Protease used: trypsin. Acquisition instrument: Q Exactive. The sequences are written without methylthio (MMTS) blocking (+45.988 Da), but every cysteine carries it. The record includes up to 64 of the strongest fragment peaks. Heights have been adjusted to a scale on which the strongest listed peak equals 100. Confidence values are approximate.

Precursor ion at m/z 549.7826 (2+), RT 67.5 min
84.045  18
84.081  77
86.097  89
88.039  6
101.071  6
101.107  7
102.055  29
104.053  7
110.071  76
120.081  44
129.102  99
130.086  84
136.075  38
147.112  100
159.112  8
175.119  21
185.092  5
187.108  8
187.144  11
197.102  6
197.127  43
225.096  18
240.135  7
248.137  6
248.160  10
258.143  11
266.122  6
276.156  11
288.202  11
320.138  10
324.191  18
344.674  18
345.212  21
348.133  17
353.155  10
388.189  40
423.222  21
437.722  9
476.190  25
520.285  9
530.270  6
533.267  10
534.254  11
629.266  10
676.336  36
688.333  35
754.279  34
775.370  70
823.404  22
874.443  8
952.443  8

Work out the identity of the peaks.
y1 +K	147.112
y2 +E	276.156
y3 +F	423.222
y5 +HQ	688.333
y5²⁺	344.674
y6 +S	775.370
y6²⁺	388.189
y7 +V	874.443
y7²⁺	437.722
b3 +[Gln->pyro-Glu]-QIV	324.191
b6 +SHQ	676.336
b7 +F	823.404
b8 +E	952.443
y1-H2O	129.102
y1-NH3	130.086
y2-H2O	258.143
y4-H2O	533.267
y4-NH3	534.254
b5-H2O	530.270
a1	84.045
a2	197.127
int(VS-CO)	159.112
int(VS)	187.108
int(SH-CO)	197.102
int(SH)	225.096
int(HQ)	266.122
int(SHQ)	353.155
Imm-K-NH3	84.081
Imm-L/I	86.097
Imm-Q	101.071
Imm-K	101.107
Imm-E	102.055
Imm-H	110.071
Imm-F	120.081

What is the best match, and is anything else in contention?
  [Gln->pyro-Glu]-QIVSHQFEK (confident, 99%)

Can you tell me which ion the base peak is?
That peak, m/z 147.112, is y1: the last residue (K), charge 1+.

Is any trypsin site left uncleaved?
The peptide contains none.

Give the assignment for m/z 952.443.
Ion: b8. m/z: 952.443. Corresponds to the first 8 residues (QIVSHQFE), charge 1+.

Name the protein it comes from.
Dynamin-like GTPase MGM1, mitochondrial (MGM1, P32266), residues 460 to 468.